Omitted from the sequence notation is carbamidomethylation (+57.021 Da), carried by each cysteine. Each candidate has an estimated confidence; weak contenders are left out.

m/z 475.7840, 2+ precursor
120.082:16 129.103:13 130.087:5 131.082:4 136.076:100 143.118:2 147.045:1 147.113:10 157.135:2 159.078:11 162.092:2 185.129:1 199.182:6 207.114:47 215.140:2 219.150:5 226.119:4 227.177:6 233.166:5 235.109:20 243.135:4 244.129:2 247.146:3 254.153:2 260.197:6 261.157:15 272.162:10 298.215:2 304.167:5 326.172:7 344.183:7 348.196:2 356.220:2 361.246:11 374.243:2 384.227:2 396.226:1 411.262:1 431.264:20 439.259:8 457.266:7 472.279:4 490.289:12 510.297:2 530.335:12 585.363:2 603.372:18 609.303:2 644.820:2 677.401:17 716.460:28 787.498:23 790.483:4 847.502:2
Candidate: YALLETIK
Probability: 99%
Chemical formula: C45H75N9O13
Calculated mass: 949.5484 Da
Matched intensity: 68%
Cleavages seen: 7 of 7
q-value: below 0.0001
Species: Arabidopsis thaliana
Observed mass: 949.553 Da
Stretches of unproven order: none
Identified fragments:
- y1-H2O+, 129.103
- y1-NH3+, 130.087
- Imm-Y, 136.076
- y1+, 147.113
- int AL-CO, 157.135
- int AL, 185.129
- int LL-CO, 199.182
- a2+, 207.114
- int TI, 215.140
- int LL, 227.177
- b2+, 235.109
- int LE, 243.135
- y2+, 260.197
- int ALL, 298.215
- int LET-H2O, 326.172
- int LET, 344.183
- b3+, 348.196
- int LLE, 356.220
- y3+, 361.246
- int LLET, 457.266
- y4-H2O+, 472.279
- y4+, 490.289
- y5-H2O+, 585.363
- y5+, 603.372
- y6+, 716.460
- y7+, 787.498

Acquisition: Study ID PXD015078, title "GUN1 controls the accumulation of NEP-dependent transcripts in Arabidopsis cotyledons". Taxon: Arabidopsis thaliana. Conditions of this sample: strain: Col-0; genotype: wild type; material: seedlings (cotyledons); treatment: lincomycin; time: 6 days after sowing; extract: soluble protein fraction. Cleaved with trypsin. Data acquired on Q Exactive.